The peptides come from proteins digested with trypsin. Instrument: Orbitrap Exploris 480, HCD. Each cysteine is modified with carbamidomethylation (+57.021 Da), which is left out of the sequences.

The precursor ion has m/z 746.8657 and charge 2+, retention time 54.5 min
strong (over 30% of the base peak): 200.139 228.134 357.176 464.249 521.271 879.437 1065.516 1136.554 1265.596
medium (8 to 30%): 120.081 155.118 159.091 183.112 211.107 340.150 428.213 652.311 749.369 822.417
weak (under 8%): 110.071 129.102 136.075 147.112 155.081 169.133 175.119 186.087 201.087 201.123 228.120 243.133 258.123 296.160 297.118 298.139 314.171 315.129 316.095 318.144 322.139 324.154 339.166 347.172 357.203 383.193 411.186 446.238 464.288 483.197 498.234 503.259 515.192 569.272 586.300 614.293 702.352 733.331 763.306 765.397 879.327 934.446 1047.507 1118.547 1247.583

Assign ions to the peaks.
{"147.112": "y1+ +K", "464.249": "y4+ +PGY", "521.271": "y5+ +G", "652.311": "y6+ +M", "765.397": "y7+ +L", "822.417": "y8+ +G", "879.437": "y9+ +G", "1065.516": "y10+ +W", "1136.554": "y11+ +A", "1265.596": "y12+ +E", "228.134": "b2+ +NL", "357.176": "b3+ +E", "428.213": "b4+ +A", "614.293": "b5+ +W", "129.102": "y1-H2O+", "446.238": "y4-H2O+", "1247.583": "y12-H2O+", "211.107": "b2-NH3+", "339.166": "b3-H2O+", "340.150": "b3-NH3+", "411.186": "b4-NH3+", "200.139": "a2+", "586.300": "a5+", "155.081": "int(GP)", "201.087": "int(EA)", "243.133": "int(LE)", "258.123": "int(AW)", "296.160": "int(LEA-H2O)", "314.171": "int(LEA)", "318.144": "int(PGY)", "136.075": "imm Y", "159.091": "imm W"}

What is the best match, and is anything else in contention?
1) NLEAWGGLMGPGYK: 99%